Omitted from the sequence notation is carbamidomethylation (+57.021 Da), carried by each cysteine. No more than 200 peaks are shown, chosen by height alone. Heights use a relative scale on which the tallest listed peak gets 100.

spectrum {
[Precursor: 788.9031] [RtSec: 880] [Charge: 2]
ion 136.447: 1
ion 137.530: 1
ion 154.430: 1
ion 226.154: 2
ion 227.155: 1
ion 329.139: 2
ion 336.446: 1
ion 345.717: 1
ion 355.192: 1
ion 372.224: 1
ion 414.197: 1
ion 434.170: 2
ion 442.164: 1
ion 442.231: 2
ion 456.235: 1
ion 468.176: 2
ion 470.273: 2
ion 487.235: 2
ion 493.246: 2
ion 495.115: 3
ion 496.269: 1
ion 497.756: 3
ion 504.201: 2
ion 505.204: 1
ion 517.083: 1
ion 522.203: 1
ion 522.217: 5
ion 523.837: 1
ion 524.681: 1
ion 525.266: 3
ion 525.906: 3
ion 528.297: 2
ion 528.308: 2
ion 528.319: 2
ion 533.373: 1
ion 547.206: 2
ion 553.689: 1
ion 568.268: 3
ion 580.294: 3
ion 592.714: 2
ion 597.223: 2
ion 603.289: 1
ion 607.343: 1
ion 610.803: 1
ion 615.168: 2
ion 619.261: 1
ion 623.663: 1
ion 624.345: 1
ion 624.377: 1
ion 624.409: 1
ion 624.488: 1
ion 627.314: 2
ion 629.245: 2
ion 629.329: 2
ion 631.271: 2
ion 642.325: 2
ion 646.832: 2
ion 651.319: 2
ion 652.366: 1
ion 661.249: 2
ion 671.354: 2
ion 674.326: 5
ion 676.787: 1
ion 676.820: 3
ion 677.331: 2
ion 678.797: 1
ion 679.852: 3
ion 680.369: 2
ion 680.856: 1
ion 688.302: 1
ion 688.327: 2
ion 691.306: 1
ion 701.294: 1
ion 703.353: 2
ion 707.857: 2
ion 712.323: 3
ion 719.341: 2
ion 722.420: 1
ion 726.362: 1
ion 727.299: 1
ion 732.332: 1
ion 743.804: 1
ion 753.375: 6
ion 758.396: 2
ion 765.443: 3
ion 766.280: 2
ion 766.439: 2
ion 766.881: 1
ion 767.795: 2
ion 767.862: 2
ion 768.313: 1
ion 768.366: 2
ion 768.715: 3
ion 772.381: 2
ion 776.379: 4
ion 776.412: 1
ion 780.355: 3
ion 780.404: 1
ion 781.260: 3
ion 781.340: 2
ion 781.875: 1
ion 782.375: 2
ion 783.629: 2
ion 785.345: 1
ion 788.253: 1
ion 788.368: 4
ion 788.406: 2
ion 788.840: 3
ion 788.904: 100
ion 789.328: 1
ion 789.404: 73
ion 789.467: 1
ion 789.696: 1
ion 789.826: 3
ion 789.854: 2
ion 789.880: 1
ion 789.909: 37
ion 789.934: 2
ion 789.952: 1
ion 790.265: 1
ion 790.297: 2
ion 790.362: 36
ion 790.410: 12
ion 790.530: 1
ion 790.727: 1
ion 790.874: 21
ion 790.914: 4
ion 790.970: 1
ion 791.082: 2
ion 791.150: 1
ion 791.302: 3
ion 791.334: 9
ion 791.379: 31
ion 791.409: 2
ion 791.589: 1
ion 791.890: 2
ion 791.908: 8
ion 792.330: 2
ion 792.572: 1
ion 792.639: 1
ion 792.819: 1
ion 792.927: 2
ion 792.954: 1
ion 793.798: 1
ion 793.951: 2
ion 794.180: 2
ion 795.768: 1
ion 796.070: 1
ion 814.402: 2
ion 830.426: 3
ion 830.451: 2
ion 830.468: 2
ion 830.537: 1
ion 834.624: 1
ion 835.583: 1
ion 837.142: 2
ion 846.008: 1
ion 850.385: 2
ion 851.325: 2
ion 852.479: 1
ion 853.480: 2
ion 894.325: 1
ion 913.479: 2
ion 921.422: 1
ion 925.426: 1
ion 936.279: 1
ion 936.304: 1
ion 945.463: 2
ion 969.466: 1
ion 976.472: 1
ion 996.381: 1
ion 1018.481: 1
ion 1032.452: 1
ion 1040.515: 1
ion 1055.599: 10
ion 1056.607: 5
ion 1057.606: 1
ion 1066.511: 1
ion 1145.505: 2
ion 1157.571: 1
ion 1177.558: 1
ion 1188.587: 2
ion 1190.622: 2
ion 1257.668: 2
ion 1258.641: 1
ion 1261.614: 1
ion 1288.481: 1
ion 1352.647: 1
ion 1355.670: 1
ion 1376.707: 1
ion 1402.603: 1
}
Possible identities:
#1 AFTSDPKPTIEVSGK	tentative, 60%
#2 none of these	tentative, 40%
Precursor neutral mass: 1575.792 Da
Identified fragments: 830.468 -> y8, 1055.599 -> y10, 528.308 -> y10 2+, 1257.668 -> y12, 629.329 -> y12 2+, 679.852 -> y13 2+, 522.217 -> b5, 619.261 -> b6, 945.463 -> b9, 372.224 -> y4-H2O, 671.354 -> y13-NH3 2+, 504.201 -> b5-H2O, 414.197 -> b8-NH3 2+, 1355.670 -> b13-H2O, 780.404 -> precursor-NH3 2+, 1056.607 -> y10 iso1, 1057.606 -> y10 iso2

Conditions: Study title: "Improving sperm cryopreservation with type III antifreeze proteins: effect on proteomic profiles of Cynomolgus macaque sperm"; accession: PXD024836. Sample conditions: organism: Macaca fascicularis; material: sperm. Protease: trypsin. The mass spectrometer was timsTOF Pro.